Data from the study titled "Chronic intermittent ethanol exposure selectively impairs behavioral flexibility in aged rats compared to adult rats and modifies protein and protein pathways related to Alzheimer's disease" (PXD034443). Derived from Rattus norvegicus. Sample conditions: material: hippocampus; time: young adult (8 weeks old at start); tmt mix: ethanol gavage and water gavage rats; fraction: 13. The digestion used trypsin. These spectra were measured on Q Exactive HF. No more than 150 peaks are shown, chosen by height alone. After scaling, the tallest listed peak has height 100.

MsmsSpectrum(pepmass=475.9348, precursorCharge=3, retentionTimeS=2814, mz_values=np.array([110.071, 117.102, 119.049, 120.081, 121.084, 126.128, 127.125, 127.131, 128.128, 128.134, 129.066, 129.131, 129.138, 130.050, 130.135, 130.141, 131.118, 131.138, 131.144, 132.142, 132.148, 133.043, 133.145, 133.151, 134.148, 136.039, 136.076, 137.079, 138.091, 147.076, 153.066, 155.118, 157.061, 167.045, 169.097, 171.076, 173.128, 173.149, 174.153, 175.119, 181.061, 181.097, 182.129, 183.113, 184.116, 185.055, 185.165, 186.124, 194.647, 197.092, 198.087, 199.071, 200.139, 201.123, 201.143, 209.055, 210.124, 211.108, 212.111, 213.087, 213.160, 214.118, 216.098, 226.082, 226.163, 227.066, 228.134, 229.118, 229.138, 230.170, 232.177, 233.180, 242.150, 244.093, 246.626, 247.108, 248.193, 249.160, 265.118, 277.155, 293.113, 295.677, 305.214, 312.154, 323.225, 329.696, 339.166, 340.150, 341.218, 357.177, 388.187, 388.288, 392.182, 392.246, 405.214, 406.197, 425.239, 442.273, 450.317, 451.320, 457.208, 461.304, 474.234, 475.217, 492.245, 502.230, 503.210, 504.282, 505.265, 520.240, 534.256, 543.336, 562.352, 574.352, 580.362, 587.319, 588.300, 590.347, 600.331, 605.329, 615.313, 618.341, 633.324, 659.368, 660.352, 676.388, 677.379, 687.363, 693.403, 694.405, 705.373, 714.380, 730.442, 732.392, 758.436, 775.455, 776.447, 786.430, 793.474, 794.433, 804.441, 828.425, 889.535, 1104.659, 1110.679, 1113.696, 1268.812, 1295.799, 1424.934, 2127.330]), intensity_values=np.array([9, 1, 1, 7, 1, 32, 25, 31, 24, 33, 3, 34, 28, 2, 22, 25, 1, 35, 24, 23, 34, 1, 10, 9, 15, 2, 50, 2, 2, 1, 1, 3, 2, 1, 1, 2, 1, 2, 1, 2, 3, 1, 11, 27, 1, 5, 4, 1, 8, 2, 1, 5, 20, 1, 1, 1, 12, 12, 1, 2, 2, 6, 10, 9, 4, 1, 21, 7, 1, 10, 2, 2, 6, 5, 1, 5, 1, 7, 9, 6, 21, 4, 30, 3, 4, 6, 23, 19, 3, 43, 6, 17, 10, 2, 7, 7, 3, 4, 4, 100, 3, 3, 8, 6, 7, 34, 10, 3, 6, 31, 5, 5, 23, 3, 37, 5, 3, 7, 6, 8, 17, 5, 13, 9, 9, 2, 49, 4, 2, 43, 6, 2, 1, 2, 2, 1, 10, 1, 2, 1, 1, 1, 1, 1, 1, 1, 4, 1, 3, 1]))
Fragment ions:
451.320 y1
226.163 y1++
580.362 y2
694.405 y3
793.474 y4
228.134 b2
357.177 b3
520.240 b4
633.324 b5
732.392 b6
562.352 y2-H2O
676.388 y3-H2O
677.379 y3-NH3
776.447 y4-NH3
889.535 y5-NH3
210.124 b2-H2O
211.108 b2-NH3
339.166 b3-H2O
340.150 b3-NH3
502.230 b4-H2O
503.210 b4-NH3
615.313 b5-H2O
714.380 b6-H2O
828.425 b7-H2O
200.139 a2
492.245 a4
605.329 a5
185.165 int. LV-CO
186.124 int. VN-CO
201.123 int. VE-CO
213.160 int. LV
214.118 int. VN
216.098 int. NE-CO
226.082 int. NE-H2O
229.118 int. VE
244.093 int. NE
249.160 int. YL-CO
265.118 int. EY-CO
277.155 int. YL
293.113 int. EY
388.187 int. EYL-H2O
392.182 int. VEY
406.197 int. EYL
505.265 int. VEYL
136.076 imm. Y
305.214 intact tag
126.128 reporter
127.125 reporter
127.131 reporter
128.128 reporter
128.134 reporter
129.131 reporter
129.138 reporter
130.135 reporter
130.141 reporter
131.138 reporter
131.144 reporter
132.142 reporter
132.148 reporter
133.145 reporter
133.151 reporter
134.148 reporter
137.079 imm. Y 13C
201.143 a2 13C
212.111 b2-NH3 13C
229.138 b2 13C
Ranking:
* QVEYLVNEK[+304.2071], probability 99%
Elemental formula: C58[13C]7H105N13[15N]2O20
Calculated monoisotopic mass: 1424.7836 Da
Mass error: -0.7 ppm
Intensity explained: 79%
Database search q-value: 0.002
Protein: Aspartate aminotransferase, cytoplasmic (Got1, P13221)
Neutral mass: 1424.783 Da
Stretches of unproven order: Q1-V2